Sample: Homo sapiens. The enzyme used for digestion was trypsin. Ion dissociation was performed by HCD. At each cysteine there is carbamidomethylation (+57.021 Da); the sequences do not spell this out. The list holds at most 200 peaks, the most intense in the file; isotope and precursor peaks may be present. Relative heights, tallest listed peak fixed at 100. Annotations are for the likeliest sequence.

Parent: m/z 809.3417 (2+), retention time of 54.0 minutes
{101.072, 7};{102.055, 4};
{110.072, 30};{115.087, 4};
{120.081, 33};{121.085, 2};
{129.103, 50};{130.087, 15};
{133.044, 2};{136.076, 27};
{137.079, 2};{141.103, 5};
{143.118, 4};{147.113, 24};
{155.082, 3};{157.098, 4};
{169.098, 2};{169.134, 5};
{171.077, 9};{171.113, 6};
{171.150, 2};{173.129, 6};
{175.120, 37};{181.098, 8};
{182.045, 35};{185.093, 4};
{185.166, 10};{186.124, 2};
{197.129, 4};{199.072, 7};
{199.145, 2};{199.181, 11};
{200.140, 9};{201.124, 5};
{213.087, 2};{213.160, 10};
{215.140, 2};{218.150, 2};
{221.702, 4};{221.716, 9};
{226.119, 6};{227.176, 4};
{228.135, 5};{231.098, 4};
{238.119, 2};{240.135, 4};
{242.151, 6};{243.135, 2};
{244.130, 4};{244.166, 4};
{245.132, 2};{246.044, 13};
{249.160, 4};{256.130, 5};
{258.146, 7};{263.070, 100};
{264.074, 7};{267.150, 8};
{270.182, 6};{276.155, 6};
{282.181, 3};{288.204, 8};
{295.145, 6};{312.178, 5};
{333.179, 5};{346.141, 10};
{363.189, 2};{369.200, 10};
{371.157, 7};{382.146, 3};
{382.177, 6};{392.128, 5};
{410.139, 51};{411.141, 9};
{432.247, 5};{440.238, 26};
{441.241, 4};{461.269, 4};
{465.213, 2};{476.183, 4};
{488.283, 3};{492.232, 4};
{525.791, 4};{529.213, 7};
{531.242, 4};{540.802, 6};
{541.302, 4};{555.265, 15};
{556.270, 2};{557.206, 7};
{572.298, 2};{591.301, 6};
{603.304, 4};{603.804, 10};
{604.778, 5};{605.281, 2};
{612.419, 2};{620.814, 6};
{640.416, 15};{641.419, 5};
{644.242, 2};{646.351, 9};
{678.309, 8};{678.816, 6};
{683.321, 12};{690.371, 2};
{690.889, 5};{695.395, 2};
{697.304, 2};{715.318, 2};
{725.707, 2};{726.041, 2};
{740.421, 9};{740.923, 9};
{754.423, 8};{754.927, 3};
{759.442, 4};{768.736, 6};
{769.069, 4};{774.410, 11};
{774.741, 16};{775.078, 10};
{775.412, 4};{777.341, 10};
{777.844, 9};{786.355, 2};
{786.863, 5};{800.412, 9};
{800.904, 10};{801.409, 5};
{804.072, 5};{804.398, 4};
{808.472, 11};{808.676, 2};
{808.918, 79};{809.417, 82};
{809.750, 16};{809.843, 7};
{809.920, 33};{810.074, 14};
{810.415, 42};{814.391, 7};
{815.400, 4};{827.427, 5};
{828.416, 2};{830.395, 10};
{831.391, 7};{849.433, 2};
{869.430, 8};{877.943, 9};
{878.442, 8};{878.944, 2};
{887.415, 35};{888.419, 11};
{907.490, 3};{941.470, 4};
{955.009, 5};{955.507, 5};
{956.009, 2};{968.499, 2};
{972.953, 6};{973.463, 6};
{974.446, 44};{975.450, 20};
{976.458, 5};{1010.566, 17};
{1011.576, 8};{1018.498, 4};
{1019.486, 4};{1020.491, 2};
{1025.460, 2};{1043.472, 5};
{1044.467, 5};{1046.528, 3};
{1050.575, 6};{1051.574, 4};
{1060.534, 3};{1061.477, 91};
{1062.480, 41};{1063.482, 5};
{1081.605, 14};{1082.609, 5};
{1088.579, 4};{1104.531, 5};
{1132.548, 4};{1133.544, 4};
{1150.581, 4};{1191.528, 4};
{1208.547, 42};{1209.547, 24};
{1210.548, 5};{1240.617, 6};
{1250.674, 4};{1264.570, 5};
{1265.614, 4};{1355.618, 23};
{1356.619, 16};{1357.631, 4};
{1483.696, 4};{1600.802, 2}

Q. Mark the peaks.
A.
mz,ion
175.120,y1 +R
312.178,y2 +H
369.200,y3 +G
440.238,y4 +A
555.265,y5 +D
683.321,y6 +Q
830.395,y7 +F
887.415,y8 +G
974.446,y9 +S
1061.477,y10 +S
531.242,y10 2+
1208.547,y11 +F
604.778,y11 2+
1355.618,y12 +F
678.309,y12 2+
263.070,b2 +DM[Oxidation]
410.139,b3 +F
557.206,b4 +F
644.242,b5 +S
1043.472,y10-H2O
1191.528,y11-NH3
199.072,b2-CH4SO
346.141,b3-CH4SO
392.128,b3-H2O
382.146,a3
529.213,a4
777.341,precursor-CH4SO 2+
267.150,internal-FF-CO
295.145,internal-FF
382.177,internal-FFS
101.072,imm(Q)
110.072,imm(H)
120.081,imm(F)
121.085,imm(F) M+1
264.074,b2 M+1
411.141,b3 M+1
441.241,y4 M+1
556.270,y5 M+1
605.281,y11 2+ M+1
678.816,y12 2+ M+1
777.844,precursor-CH4SO 2+ M+1
831.391,y7 M+1
888.419,y8 M+1
975.450,y9 M+1
976.458,y9 M+2
1044.467,y10-H2O M+1
1062.480,y10 M+1
1063.482,y10 M+2
1209.547,y11 M+1
1210.548,y11 M+2
1356.619,y12 M+1
1357.631,y12 M+2

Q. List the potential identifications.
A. DM[Oxidation]FFSSGFQDAGHR (confidence 0.99)

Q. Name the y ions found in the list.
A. y1, y2, y3, y4, y5, y6, y7, y8, y9, y10, y11 and y12.

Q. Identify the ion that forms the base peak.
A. m/z 263.070 is labelled b2, which refers to the first 2 residues (DM), charge 1+.

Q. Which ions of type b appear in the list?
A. b2, b3, b4 and b5.